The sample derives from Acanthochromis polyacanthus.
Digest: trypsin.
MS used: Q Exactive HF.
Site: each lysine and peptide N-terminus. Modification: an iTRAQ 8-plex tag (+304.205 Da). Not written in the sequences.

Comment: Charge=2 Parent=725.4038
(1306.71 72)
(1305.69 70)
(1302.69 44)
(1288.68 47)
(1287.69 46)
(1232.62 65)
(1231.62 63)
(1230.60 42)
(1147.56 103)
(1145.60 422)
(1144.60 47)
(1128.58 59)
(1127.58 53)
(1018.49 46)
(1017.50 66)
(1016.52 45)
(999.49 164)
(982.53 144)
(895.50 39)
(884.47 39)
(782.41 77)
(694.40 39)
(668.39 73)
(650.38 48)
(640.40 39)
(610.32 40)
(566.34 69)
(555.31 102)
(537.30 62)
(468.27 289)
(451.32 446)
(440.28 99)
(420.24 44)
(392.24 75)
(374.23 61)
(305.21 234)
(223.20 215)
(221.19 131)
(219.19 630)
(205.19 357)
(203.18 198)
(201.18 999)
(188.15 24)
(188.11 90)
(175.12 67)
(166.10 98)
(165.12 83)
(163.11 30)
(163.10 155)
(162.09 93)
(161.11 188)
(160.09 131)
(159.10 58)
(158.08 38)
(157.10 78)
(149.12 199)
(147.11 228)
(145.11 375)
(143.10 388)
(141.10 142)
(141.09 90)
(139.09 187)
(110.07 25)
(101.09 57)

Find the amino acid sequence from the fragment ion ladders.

The precursor at m/z 725.4038, charge 2+, has a neutral mass of 1448.793 Da.

For the y series, read from the C-terminus and start from water plus a proton (19.018):
y1 451.32: +432.30 = K(+304.21)
y2 566.34: +115.02 = D
y4 782.41: +216.07 = possibly D + T, or E + S
y5 895.50: +113.09 = L/I
y6 982.53: +87.03 = S
Interval from the last y ion to the full peptide (MH+): 467.27 = Y with the terminal +304.21

b ions read from the N-terminal end; the starting point is a proton (1.007):
b1 468.27: +467.26 = Y with the terminal +304.21
b2 555.31: +87.04 = S
b3 668.39: +113.08 = L/I
b5 884.47: +216.08 = possibly C + L/I, or D + T, or E + S
b6 999.49: +115.02 = D
Step from the last b ion to MH+ less water: 432.30 = K(+304.21)

Partial sequence: YSL[216.08 Da]DK. Mass does not tell L from I, so L stands for either.

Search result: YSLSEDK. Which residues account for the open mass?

SE accounts for the 216.08 gap (calc. 216.075).
The whole peptide comes to 1448.797 Da, against 1448.793 measured.

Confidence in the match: 99%
Explained peaks: 451.32 y1 | 468.27 b1 | 305.21 intact tag | 999.49 b6 | 982.53 y6 | 555.31 b2 | 440.28 a1 | 782.41 y4 | 668.39 b3 | 566.34 y2 | 537.30 b2-H2O | 650.38 b3-H2O | 895.50 y5 | 640.40 a3 | 884.47 b5